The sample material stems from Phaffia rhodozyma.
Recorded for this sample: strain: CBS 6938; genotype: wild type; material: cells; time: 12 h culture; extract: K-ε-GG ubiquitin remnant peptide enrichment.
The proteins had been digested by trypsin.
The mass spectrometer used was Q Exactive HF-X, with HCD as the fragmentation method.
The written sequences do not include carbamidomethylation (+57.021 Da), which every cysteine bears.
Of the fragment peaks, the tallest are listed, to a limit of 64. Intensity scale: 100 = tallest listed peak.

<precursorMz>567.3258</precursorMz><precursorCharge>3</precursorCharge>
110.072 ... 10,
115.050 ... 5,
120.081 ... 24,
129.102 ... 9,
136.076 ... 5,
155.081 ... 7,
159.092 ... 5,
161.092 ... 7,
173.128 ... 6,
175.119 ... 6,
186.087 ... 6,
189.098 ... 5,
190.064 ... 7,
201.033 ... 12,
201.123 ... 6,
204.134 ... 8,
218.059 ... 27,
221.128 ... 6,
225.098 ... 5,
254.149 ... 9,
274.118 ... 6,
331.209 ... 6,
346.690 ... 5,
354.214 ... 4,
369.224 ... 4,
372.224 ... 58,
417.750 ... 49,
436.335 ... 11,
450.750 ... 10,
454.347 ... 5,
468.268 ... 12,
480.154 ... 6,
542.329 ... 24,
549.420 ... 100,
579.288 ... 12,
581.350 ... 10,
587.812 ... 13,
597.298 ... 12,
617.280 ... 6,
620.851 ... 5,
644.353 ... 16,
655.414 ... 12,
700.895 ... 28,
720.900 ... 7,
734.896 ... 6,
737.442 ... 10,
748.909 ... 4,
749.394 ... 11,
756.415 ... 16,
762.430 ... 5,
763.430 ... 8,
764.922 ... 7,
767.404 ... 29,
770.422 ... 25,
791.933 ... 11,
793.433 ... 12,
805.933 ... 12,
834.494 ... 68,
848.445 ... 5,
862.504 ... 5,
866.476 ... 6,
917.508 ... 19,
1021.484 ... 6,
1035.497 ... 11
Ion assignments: 175.119 (y(1) +R) | 331.209 (y(3) +GV) | 468.268 (y(4) +H) | 581.350 (y(5) +L) | 737.442 (y(7) +GV) | 369.224 (y(7)++) | 834.494 (y(8) +P) | 417.750 (y(8)++) | 225.098 (b(2) +HS) | 597.298 (b(6)) | 767.404 (b(8) +LG) | 866.476 (b(9) +V) | 763.430 (b(16)++) | 579.288 (b(6)-H2O) | 346.690 (b(7)-H2O++) | 749.394 (b(8)-H2O) | 254.149 (int. GVP) | 110.072 (imm H)
Best hit: HSATLSLGVPGVLHGVR
Confidence: 0.99
Modified residues: none | Elemental formula: C75H126N24O21 | Theoretical neutral mass: 1698.9529 Da | Intensity explained: 31% | Source protein: Tryptophan synthase (A0A0F7SQ36) | Protein's organism: Phaffia rhodozyma | Order taken from the database: H1-S2, A3-S6, L7-G8, G11-V12, G15-V16
Probable co-eluting peptide: GCFDIGLPAGK (2+), giving 204.134 (y(2)) | 218.059 (b(2)) | 372.224 (y(4)) | 480.154 (b(4)) | 542.329 (y(6)) | 655.414 (y(7)) | 917.508 (y(9))